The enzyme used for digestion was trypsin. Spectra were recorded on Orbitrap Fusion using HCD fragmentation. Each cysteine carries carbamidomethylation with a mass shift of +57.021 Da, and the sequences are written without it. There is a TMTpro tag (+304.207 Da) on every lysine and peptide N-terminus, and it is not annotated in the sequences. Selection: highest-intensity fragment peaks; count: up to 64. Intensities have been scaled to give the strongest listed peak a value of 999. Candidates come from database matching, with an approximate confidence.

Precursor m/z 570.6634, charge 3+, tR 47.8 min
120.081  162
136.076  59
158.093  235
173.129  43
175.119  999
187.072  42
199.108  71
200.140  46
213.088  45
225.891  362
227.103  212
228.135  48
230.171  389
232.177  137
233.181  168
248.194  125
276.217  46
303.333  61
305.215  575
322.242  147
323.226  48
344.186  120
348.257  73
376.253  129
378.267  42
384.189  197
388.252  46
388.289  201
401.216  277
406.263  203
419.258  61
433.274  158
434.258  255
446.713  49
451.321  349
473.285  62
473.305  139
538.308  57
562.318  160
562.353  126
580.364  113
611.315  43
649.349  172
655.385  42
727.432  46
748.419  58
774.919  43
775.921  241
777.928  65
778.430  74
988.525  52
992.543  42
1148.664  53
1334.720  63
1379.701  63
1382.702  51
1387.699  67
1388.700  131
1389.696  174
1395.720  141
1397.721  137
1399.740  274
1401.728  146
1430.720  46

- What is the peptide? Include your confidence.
  AGESVEKPER 99%

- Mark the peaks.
  175.119: y1; 401.216: y3; 1148.664: y7; 1334.720: y9; 376.253: b1; 433.274: b2; 562.318: b3; 649.349: b4; 748.419: b5; 655.385: b7^2; 158.093: y1-17; 384.189: y3-17; 348.257: a1; 305.215: cleaved tag

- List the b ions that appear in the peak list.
  b1, b2, b3, b4, b5 and b7.

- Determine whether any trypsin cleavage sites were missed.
  There are none.